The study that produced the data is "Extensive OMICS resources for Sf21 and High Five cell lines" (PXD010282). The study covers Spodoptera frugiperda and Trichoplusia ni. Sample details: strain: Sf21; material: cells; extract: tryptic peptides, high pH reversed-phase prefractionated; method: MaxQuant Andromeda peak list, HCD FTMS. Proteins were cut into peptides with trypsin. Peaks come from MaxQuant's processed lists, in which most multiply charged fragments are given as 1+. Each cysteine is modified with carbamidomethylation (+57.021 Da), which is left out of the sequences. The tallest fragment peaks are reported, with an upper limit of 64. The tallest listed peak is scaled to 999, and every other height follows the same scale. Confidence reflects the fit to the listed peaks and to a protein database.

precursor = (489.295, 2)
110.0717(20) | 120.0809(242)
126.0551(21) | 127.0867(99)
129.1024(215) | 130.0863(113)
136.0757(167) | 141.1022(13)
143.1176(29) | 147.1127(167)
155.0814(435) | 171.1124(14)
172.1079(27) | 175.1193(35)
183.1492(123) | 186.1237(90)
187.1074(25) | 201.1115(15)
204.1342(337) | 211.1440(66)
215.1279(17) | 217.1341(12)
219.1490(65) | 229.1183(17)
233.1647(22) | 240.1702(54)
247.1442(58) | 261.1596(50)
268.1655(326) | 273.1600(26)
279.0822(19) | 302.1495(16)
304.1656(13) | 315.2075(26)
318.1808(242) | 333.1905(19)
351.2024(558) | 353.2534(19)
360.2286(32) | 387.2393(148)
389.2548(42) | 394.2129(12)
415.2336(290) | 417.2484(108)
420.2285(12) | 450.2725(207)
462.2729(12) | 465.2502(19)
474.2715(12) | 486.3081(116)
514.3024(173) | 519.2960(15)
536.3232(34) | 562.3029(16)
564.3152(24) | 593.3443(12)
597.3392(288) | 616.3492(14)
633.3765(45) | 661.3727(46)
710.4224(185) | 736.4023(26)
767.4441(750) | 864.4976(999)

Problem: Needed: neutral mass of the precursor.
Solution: With 1.00728 as the proton mass, (m/z − 1.00728) × 2 = 976.575 Da.

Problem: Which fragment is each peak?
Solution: 147.1127 -> y1; 204.1342 -> y2; 351.2024 -> y3; 450.2725 -> y4; 597.3392 -> y5; 710.4224 -> y6; 767.4441 -> y7; 864.4976 -> y8; 211.1440 -> b2; 268.1655 -> b3; 129.1024 -> y1-H2O; 130.0863 -> y1-NH3; 186.1237 -> y2-H2O; 187.1074 -> y2-NH3; 333.1905 -> y3-H2O; 183.1492 -> a2; 240.1702 -> a3; 127.0867 -> int. PG-CO; 143.1176 -> int. GL-CO; 155.0814 -> int. PG; 171.1124 -> int. GL; 219.1490 -> int. FV-CO; 233.1647 -> int. LF-CO; 247.1442 -> int. FV; 261.1596 -> int. LF; 304.1656 -> int. VFG; 318.1808 -> int. GLF; 360.2286 -> int. LFV; 394.2129 -> int. FVF; 415.2336 -> int. PGLF; 417.2484 -> int. GLFV; 514.3024 -> int. PGLFV; 661.3727 -> int. PGLFVF; 120.0809 -> imm(F)

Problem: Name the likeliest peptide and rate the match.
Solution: {"IPGLFVFGK": "99%"}